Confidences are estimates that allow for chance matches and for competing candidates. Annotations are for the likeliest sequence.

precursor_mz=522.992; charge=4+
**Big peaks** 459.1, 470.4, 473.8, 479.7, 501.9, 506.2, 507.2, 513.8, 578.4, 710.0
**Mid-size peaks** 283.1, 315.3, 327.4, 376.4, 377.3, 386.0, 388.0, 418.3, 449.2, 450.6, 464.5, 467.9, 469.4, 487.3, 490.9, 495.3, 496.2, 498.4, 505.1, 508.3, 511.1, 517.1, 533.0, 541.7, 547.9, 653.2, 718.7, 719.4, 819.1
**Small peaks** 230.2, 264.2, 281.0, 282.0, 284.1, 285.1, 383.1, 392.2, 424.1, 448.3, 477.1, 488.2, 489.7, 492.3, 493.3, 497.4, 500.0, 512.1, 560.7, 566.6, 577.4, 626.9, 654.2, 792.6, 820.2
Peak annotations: 578.4 is b8^2+; 506.2 is y5; 479.7 is b11^3+; 710.0 is b11-18^2+; 467.9 is y9^2+; 547.9 is y10^2+ or b13^3+; 653.2 is y6; 449.2 is y4; 718.7 is b11^2+; 327.4 is y6^2+; 498.4 is b7^2+; 450.6 is b10^3+; 654.2 is y6 iso1; 424.1 is b2; 392.2 is y3
Candidates:
* [TMT6plex]-HGRPC[Carbamidomethyl]SAC[Carbamidomethyl]PPSFGGGC[Carbamidomethyl]R, 0.99
Modified residues: a TMT 6/10/11-plex tag on the N-terminus, carbamidomethylation on C5, carbamidomethylation on C8 and carbamidomethylation on C16
Theoretical neutral mass: 2087.9403 Da
Bond coverage: 8 of 16
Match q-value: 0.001
Source protein: Cysteine-rich secretory protein LCCL domain-containing 1 (CRISPLD1, Q9H336)

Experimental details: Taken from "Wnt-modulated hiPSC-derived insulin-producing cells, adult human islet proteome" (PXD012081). The material is from Homo sapiens. Sample details: run type: fraction series; material: hiPSC-derived pancreatic endocrine cells and adult pancreatic islets (mixed in TMT pool); extract: basic pH reversed-phase peptide fraction. Enzyme used for proteolysis: trypsin. Tandem mass spectra were obtained on Orbitrap Fusion by means of CID fragmentation. Fragment m/z values are accurate only to about 0.5.